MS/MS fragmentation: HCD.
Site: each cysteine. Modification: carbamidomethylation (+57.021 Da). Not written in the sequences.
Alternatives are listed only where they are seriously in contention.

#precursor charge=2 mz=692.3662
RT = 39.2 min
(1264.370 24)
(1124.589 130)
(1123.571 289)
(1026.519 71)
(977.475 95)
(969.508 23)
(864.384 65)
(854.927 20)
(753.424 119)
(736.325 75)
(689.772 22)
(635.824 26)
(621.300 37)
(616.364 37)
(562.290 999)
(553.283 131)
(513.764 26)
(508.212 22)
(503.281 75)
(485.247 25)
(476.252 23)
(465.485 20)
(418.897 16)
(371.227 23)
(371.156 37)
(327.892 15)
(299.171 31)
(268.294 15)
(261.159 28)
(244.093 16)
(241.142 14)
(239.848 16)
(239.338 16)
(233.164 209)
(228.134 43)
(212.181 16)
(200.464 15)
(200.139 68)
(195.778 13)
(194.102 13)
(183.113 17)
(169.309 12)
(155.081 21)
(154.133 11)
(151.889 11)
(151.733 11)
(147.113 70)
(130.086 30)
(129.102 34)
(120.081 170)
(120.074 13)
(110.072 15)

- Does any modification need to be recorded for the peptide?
  Negative.

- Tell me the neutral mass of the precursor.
  1382.718 Da; that is (m/z − 1.00728) times 2.

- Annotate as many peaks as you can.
  147.113: y(1) +K | 503.281: y(4) +DQL | 616.364: y(5) +I | 753.424: y(6) +H | 485.247: y(8)^2 +TD | 1026.519: y(9) +G | 513.764: y(9)^2 | 1123.571: y(10) +P | 562.290: y(10)^2 | 635.824: y(11)^2 +F | 261.159: b(2) +LF | 129.102: y(1)-H2O | 130.086: y(1)-NH3 | 371.227: y(3)-NH3 | 476.252: y(8)-H2O^2 | 553.283: y(10)-H2O^2 | 233.164: a(2) | 155.081: internal PG | 244.093: internal DQ | 371.156: internal PGTD | 508.212: internal PGTDH | 621.300: internal PGTDHI | 110.072: imm H | 120.081: imm F

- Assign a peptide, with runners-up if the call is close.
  {"LFPGTDHIDQLK": 0.99}

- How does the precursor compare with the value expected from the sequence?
  Since the calculated m/z is 692.3670, the error works out to -1.1 ppm.

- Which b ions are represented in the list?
  b2.

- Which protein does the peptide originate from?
  Mitogen-activated protein kinase 14 (MAPK14, Q16539), residues 222 to 233.

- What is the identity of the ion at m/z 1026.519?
  What appears at m/z 1026.519 is y(9), namely the last 9 residues (GTDHIDQLK), charge 1+.